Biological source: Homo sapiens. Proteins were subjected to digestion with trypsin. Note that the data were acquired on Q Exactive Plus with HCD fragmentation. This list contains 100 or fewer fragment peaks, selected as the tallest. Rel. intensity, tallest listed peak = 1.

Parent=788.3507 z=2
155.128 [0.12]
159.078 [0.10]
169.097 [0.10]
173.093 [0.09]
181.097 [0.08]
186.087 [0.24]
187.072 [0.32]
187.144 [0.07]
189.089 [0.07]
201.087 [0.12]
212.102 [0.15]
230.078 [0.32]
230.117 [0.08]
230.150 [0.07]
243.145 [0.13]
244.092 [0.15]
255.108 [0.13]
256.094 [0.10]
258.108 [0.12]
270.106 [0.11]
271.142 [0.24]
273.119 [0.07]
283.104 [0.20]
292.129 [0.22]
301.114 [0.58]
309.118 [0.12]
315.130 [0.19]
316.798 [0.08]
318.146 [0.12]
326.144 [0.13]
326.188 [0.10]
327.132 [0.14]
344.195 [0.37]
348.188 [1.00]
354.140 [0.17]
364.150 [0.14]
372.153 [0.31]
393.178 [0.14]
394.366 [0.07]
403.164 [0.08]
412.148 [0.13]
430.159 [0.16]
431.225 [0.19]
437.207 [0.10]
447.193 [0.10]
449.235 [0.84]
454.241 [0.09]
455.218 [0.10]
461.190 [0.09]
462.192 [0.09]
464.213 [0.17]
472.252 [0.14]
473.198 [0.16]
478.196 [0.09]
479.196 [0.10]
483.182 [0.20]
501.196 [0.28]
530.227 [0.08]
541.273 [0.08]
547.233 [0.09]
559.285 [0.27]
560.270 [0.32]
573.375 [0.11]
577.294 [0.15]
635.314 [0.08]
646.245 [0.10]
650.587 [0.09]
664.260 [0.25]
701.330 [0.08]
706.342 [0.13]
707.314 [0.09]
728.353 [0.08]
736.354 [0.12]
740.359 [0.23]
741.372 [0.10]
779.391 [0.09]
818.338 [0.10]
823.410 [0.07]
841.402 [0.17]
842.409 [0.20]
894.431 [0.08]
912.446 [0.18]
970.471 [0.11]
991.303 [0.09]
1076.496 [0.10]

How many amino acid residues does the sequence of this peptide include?
The peptide has 14 residues.

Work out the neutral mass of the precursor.
(m/z − 1.00728) × 2 = 1574.687 Da.

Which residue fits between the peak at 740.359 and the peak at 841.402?
It works out to 101.043, which fits threonine (T) (residue mass 101.048).

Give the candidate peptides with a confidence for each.
ADGGAEYATYQTK[+114.0429]S
Estimated probability: 99%

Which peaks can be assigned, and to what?
348.188 is y2, 449.235 is y3, 301.114 is b4, 344.195 is internal-TK[+114.0429], 560.270 is y4-NH3, 187.072 is b2, 230.078 is internal-DGG, 372.153 is b5, 501.196 is b6, 559.285 is y4-H2O, 664.260 is b7, 186.087 is internal-GGA, 740.359 is y5, 292.129 is internal-YQ, 283.104 is b4-H2O, 483.182 is b6-H2O, 431.225 is y3-H2O, 315.130 is internal-GGAE, 912.446 is y7, 464.213 is internal-ATYQ, 841.402 is y6, 354.140 is b5-H2O, 473.198 is a6, 577.294 is y4, 244.092 is b3, 393.178 is internal-TYQ, 472.252 is internal-QTK[+114.0429], 364.150 is internal-AEY, 201.087 is internal-AE, 258.108 is internal-GAE, 818.338 is b9-H2O, 159.078 is a2, 646.245 is b7-H2O, 454.241 is internal-QTK[+114.0429]-H2O, 173.093 is internal-AT, 894.431 is y7-H2O, 635.314 is internal-YQTK[+114.0429], 273.119 is a4